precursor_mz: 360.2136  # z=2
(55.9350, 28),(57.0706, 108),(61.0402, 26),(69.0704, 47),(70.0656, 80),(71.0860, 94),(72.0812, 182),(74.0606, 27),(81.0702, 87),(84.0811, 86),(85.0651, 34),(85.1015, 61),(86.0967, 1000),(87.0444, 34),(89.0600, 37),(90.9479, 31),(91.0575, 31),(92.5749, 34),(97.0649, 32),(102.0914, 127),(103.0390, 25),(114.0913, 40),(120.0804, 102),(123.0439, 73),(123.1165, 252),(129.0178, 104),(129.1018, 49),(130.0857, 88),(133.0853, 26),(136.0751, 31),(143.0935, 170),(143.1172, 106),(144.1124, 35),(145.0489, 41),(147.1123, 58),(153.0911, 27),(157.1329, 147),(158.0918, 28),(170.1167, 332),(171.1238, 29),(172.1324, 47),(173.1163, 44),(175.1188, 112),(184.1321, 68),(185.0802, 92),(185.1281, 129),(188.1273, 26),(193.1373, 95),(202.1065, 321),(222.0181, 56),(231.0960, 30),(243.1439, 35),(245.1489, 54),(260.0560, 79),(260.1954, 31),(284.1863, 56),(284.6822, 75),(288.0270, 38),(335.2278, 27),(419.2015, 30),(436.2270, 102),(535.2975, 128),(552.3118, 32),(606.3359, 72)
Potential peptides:
#1 IAVGGFR (prob. 95%)
Formula: C33H54N10O8
Theoretical neutral mass: 718.4126 Da
Matched intensity: 35%
Bonds covered: 4 of 6
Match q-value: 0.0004
From protein: Keratin, type II cuticular Hb5 (KRT85, P78386)
Protein positions: 66-72
Species: Homo sapiens
Measured neutral mass: 718.413 Da
Assigned peaks:
| m/z | ion |
|---|---|
| 72.0812 | immonium V |
| 86.0967 | immonium L/I |
| 120.0804 | immonium F |
| 157.1329 | a(2) |
| 158.0918 | y(1)-NH3 |
| 175.1188 | y(1) |
| 185.1281 | b(2) |
| 419.2015 | y(4)-NH3 |
| 436.2270 | y(4) |
| 535.2975 | y(5) |
| 606.3359 | y(6) |

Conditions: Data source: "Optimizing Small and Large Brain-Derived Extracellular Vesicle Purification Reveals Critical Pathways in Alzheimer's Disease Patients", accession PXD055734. Origin (species): Homo sapiens. Sample details: material: brain-derived extracellular vesicles (prefrontal cortex, post-mortem); clinical group: non-demented control; extract: enriched-small extracellular vesicles; brain dissociation enzyme: collagenase. The sample was digested using trypsin. Which instrument and fragmentation? Q Exactive and HCD.